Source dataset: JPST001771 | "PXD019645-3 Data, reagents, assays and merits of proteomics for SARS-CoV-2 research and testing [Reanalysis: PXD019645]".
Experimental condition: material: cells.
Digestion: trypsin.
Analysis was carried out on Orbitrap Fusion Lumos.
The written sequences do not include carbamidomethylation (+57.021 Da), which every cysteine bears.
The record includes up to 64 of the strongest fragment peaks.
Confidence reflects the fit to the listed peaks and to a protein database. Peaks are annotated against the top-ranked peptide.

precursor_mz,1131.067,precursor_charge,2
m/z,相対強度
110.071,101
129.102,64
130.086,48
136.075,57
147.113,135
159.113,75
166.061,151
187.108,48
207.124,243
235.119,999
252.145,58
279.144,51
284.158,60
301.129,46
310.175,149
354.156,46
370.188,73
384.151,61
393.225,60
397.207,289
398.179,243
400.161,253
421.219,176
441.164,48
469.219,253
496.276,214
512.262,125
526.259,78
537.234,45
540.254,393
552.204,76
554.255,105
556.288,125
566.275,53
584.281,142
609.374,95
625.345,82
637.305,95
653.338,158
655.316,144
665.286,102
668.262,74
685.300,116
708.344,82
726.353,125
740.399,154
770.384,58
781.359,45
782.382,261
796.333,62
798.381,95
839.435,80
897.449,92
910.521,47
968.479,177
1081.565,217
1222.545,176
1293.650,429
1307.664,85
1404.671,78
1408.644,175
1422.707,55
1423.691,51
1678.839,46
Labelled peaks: 147.113 (y1) | 310.175 (y2) | 397.207 (y3) | 496.276 (y4) | 740.399 (y6) | 1081.565 (y10) | 1293.650 (y12) | 1422.707 (y13) | 187.108 (b2) | 284.158 (b3) | 421.219 (b4) | 584.281 (b5) | 655.316 (b6) | 726.353 (b7) | 839.435 (b8) | 968.479 (b9) | 1408.644 (b14) | 129.102 (y1-H2O) | 130.086 (y1-NH3) | 1404.671 (y13-H2O) | 566.275 (b5-H2O) | 637.305 (b6-H2O) | 708.344 (b7-H2O) | 159.113 (a2) | 393.225 (a4) | 556.288 (a5) | 384.151 (internal-PDGN) | 398.179 (internal-PHY) | 469.219 (internal-PHYA) | 540.254 (internal-PHYAA) | 554.255 (internal-PDGNGL) | 653.338 (internal-PHYAAI) | 110.071 (H immonium) | 136.075 (Y immonium)
ID: SVPHYAAIEPDGNGLMIVSYK (confidence 0.99)
Calculated mass: 2260.1198 Da
Explained intensity: 56%
Bond coverage: 15 of 20
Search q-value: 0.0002
Precursor neutral mass: 2260.119 Da